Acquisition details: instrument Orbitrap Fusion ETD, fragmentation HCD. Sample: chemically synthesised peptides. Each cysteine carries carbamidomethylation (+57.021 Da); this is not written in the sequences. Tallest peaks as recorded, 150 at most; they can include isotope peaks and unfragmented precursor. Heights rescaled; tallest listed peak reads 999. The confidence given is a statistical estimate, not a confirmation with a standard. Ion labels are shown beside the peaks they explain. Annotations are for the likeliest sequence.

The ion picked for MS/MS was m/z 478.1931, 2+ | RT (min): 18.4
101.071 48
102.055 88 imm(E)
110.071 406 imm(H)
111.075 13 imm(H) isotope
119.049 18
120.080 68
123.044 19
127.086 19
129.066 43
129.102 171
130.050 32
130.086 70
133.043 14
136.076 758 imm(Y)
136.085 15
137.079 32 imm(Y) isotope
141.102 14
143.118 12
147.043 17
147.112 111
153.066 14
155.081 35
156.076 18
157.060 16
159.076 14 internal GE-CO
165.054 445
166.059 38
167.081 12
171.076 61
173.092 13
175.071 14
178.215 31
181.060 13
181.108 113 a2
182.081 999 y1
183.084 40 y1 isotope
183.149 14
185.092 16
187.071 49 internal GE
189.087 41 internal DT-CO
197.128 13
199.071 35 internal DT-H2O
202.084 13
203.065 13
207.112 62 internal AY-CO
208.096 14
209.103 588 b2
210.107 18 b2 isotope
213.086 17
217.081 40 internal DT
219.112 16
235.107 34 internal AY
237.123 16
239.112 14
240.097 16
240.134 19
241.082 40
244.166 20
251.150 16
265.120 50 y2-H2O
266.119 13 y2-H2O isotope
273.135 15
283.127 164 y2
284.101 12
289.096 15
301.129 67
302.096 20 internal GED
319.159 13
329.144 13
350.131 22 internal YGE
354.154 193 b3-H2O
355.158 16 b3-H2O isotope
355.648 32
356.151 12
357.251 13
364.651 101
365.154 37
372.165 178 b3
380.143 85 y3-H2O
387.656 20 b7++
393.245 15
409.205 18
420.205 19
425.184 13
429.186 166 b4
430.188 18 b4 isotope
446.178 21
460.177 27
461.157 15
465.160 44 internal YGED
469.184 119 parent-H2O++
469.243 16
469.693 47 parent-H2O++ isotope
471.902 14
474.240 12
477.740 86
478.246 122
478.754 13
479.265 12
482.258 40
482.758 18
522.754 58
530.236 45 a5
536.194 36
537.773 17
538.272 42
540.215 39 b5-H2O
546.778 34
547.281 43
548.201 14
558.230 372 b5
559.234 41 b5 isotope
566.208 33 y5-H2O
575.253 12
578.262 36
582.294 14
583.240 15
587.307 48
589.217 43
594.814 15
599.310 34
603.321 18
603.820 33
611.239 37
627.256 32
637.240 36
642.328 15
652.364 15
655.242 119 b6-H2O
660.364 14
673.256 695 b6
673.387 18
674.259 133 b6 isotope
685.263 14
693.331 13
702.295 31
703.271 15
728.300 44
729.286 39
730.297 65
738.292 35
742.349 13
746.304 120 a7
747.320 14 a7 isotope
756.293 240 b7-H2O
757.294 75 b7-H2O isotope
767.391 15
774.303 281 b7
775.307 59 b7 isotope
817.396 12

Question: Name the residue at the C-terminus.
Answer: Y (tyrosine).

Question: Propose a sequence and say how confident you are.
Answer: {"HAYGEDTY": "almost certain, 99%"}

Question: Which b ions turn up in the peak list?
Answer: b2, b3, b4, b5, b6 and b7.